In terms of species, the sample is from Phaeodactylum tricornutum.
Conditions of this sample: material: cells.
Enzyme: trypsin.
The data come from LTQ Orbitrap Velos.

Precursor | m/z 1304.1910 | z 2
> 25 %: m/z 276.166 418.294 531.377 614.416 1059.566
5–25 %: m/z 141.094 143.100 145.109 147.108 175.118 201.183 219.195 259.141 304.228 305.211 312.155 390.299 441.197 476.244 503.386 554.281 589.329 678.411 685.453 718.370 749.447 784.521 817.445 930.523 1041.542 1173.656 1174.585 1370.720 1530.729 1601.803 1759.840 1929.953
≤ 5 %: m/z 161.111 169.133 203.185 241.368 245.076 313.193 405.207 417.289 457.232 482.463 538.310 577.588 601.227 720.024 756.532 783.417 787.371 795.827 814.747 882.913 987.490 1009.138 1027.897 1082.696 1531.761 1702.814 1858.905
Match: [iTRAQ8plex]-LLM[Oxidation]AVGTAC[Carbamidomethyl]PVDELVEIAETR (prob. 0.99)
Formula: C105[13C]7H191N28[15N]O37S2
Error: +2.8 ppm
Cleavages seen: 19 of 20
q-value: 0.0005
Source protein: Clathrin heavy chain (CHC, B7G4Y3)
Fragment matches: [(175.118, "y1"), (245.076, "int(DE)"), (259.141, "y2-NH3"), (276.166, "y2"), (305.211, "cleaved tag"), (312.155, "int(PVD)"), (390.299, "a1"), (405.207, "y3"), (418.294, "b1"), (441.197, "int(PVDE)"), (476.244, "y4"), (503.386, "a2"), (531.377, "b2"), (554.281, "int(PVDEL)"), (589.329, "y5"), (614.416, "b3-CH4SO"), (678.411, "b3"), (685.453, "b4-CH4SO"), (718.370, "y6"), (749.447, "b4"), (784.521, "b5-CH4SO"), (817.445, "y7"), (930.523, "y8"), (1041.542, "y9-H2O"), (1059.566, "y9"), (1173.656, "b9-CH4SO"), (1174.585, "y10"), (1370.720, "y12"), (1530.729, "y13"), (1601.803, "y14"), (1702.814, "y15"), (1759.840, "y16"), (1858.905, "y17"), (1929.953, "y18")]